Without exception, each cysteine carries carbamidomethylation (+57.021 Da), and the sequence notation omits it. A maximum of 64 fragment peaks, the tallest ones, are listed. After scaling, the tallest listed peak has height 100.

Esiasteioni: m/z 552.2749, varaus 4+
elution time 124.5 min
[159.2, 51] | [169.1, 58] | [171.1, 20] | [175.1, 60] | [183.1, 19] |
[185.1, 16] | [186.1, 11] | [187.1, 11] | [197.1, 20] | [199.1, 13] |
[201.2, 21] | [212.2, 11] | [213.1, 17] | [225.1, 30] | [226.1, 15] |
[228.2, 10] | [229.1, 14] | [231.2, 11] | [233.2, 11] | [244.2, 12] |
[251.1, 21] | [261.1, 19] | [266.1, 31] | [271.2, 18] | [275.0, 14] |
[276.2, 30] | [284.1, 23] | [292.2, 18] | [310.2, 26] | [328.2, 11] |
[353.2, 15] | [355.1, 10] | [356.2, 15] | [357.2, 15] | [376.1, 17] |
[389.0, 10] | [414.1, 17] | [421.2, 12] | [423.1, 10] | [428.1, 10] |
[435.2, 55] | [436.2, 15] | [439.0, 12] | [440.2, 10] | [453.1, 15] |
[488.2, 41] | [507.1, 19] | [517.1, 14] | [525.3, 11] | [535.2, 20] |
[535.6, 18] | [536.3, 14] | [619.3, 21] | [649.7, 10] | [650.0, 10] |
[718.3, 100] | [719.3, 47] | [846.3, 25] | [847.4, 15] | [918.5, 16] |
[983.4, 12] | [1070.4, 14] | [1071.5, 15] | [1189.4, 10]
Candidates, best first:
1. LGADCMFLDISHKPADFIR (confident, 99%)
Calculated monoisotopic mass: 2205.0711 Da | Precursor mass error: -0.3 ppm | Intensity explained: 28% | Bond coverage: 7 of 18 | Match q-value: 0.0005 | Protein match: L-aspartate oxidase (nadB, Q8XA23) | Measured neutral mass: 2205.070 Da | Order not shown by the fragments: L1-G2, A3-L8, D9-I10, S11-H12, P14-D16, F17-I18
Matched peaks: {"b(2)": 171.1, "y(1)": 175.1, "y(3)": 435.2, "y(3) isotope": 436.2, "y(11) 2+": 650.0, "y(6)": 718.3, "y(6) isotope": 719.3, "y(7)": 846.3, "y(7) isotope": 847.4, "y(8) or y(16) 2+": 983.4, "y(9)": 1070.4}

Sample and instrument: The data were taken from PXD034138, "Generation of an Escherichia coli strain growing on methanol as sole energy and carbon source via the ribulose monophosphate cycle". Derived from Escherichia coli. The sample: material: cells. The sample was digested using trypsin. The peptides were measured on Orbitrap Fusion Lumos. Low-resolution MS/MS; allow 0.5 m/z on fragment masses.